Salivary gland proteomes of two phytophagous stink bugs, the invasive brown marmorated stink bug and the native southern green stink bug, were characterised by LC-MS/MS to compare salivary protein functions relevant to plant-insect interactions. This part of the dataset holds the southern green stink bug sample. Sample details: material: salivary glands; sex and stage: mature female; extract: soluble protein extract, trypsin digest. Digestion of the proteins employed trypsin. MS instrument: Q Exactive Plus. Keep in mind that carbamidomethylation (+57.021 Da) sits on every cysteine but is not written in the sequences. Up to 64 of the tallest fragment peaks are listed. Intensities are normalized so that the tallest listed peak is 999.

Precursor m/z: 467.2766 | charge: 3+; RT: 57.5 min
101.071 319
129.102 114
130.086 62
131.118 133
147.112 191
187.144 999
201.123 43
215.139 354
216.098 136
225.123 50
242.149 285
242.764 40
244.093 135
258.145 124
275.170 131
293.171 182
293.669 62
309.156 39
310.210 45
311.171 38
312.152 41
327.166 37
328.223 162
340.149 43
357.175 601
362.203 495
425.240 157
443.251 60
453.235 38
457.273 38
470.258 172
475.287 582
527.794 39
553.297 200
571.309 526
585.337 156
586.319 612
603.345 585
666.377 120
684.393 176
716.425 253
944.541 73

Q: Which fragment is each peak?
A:
- y_1+, 147.112
- y_2+, 275.170
- y_3+, 362.203
- y_4+, 475.287
- y_5+, 603.345
- y_6+, 716.425
- y_8+, 944.541
- b_2+, 215.139
- b_3+, 328.223
- b_5+, 571.309
- b_6+, 684.393
- y_1-H2O+, 129.102
- y_1-NH3+, 130.086
- y_2-NH3+, 258.145
- y_4-H2O+, 457.273
- y_5-H2O+, 585.337
- y_5-NH3+, 586.319
- y_5-H2O++, 293.171
- y_9-H2O++, 527.794
- b_3-H2O+, 310.210
- b_5-H2O+, 553.297
- b_6-H2O+, 666.377
- a_2+, 187.144
- LS internal, 201.123
- SQ internal, 216.098
- IQ internal, 242.149
- QD internal, 244.093
- IQD internal, 357.175
- IIQD internal, 470.258
- imm Q, 101.071

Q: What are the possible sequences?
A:
* TIIQDLLQLSQK (prob. 0.99)

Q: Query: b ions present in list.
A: b2, b3, b5 and b6.

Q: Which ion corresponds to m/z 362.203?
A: For m/z 362.203, the assignment is y_3+: the last 3 residues (SQK), charge 1+.

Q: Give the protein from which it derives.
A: Vitellogenin domain-containing protein (NEZAVI_LOCUS15020, A0A9P0HSY0), residues 386 to 397.

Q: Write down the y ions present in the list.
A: y1, y2, y3, y4, y5, y6 and y8.